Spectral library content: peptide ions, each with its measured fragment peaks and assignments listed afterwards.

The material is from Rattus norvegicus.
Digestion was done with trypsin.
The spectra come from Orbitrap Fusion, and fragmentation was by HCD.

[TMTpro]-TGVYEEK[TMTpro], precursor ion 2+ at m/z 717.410
mz 173.150 intensity 81
mz 179.170 intensity 70
mz 212.577 intensity 78
mz 212.584 intensity 264
mz 230.170 intensity 618
mz 232.177 intensity 82
mz 233.180 intensity 229
mz 248.194 intensity 112
mz 258.145 intensity 82
mz 293.112 intensity 72 internal YE
mz 305.214 intensity 470 tag ion
mz 362.236 intensity 193
mz 378.267 intensity 187 a1
mz 388.288 intensity 191
mz 406.262 intensity 639 b1
mz 445.273 intensity 108 b2-H2O
mz 451.320 intensity 891 y1
mz 463.283 intensity 860 b2
mz 534.357 intensity 601 a3
mz 562.352 intensity 1000 b3
mz 580.362 intensity 615 y2
mz 691.395 intensity 105 y3-H2O
mz 697.421 intensity 148 a4
mz 709.405 intensity 436 y3
mz 725.415 intensity 546 b4
mz 826.462 intensity 82 a5
mz 854.458 intensity 573 b5
mz 872.469 intensity 431 y4
mz 955.504 intensity 71 a6
mz 983.500 intensity 376 b6
mz 1001.513 intensity 101
mz 1028.559 intensity 255 y6
mz 1129.606 intensity 130
mz 1204.647 intensity 72
mz 1259.675 intensity 88
mz 1261.674 intensity 70
mz 1272.675 intensity 225
mz 1273.677 intensity 377
mz 1276.687 intensity 332
mz 1278.694 intensity 428
ID confidence: very high

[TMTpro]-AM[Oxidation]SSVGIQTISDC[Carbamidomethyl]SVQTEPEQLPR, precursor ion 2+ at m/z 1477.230
mz 175.119 intensity 186 y1
mz 199.108 intensity 108 internal EP-CO
mz 227.103 intensity 158 internal EP
mz 230.170 intensity 179
mz 232.177 intensity 122
mz 255.145 intensity 245 y2-NH3
mz 272.171 intensity 382 y2
mz 301.570 intensity 175
mz 305.215 intensity 251 tag ion
mz 348.256 intensity 456 a1
mz 355.161 intensity 431 internal PEQ
mz 376.251 intensity 763 b1
mz 385.256 intensity 114 y3
mz 459.288 intensity 336 b2-CH4SO
mz 513.314 intensity 306 y4
mz 523.288 intensity 151 b2
mz 546.320 intensity 180 b3-CH4SO
mz 605.357 intensity 156
mz 615.341 intensity 224
mz 633.352 intensity 344 b4-CH4SO
mz 697.351 intensity 269 b4
mz 704.426 intensity 200
mz 722.472 intensity 184
mz 722.510 intensity 160
mz 732.421 intensity 231 b5-CH4SO
mz 739.409 intensity 1000 y6
mz 768.422 intensity 154
mz 789.443 intensity 505 b6-CH4SO
mz 853.438 intensity 268 b6
mz 868.454 intensity 133 y7
mz 902.527 intensity 123 b7-CH4SO
mz 966.522 intensity 141 b7
mz 969.498 intensity 172 y8
mz 1443.690 intensity 234 y12
mz 1444.689 intensity 347 y12 13C
mz 1580.145 intensity 101
mz 1645.735 intensity 136 y14
mz 1646.741 intensity 165 y14 13C
mz 1860.873 intensity 111
mz 1972.926 intensity 105
ID confidence: very high

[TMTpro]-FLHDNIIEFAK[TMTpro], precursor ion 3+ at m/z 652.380
mz 120.081 intensity 158 immonium F
mz 159.092 intensity 108
mz 230.077 intensity 80 internal DN
mz 230.170 intensity 147
mz 233.180 intensity 55
mz 253.093 intensity 231 internal HD
mz 305.214 intensity 179 tag ion
mz 351.716 intensity 281 b3^2+
mz 367.136 intensity 102 internal HDN
mz 388.288 intensity 70
mz 409.230 intensity 888 b4^2+
mz 414.278 intensity 63
mz 418.299 intensity 56
mz 424.288 intensity 83 a1
mz 442.273 intensity 201
mz 443.740 intensity 114
mz 451.320 intensity 577 y1
mz 452.254 intensity 290
mz 452.283 intensity 575 b1
mz 466.251 intensity 817 b5^2+
mz 480.220 intensity 56 internal LHDN
mz 500.282 intensity 118
mz 508.796 intensity 129
mz 509.298 intensity 131
mz 522.357 intensity 354 y2
mz 522.794 intensity 122 b6^2+
mz 537.372 intensity 91 a2
mz 561.346 intensity 54
mz 565.367 intensity 1000 b2
mz 589.342 intensity 112
mz 617.245 intensity 61
mz 634.337 intensity 56
mz 635.256 intensity 257
mz 669.426 intensity 236 y3
mz 674.430 intensity 57 a3
mz 702.426 intensity 81 b3
mz 780.457 intensity 58 y4-H2O
mz 798.468 intensity 156 y4
mz 817.452 intensity 54 b4
mz 911.552 intensity 85 y5
ID confidence: very high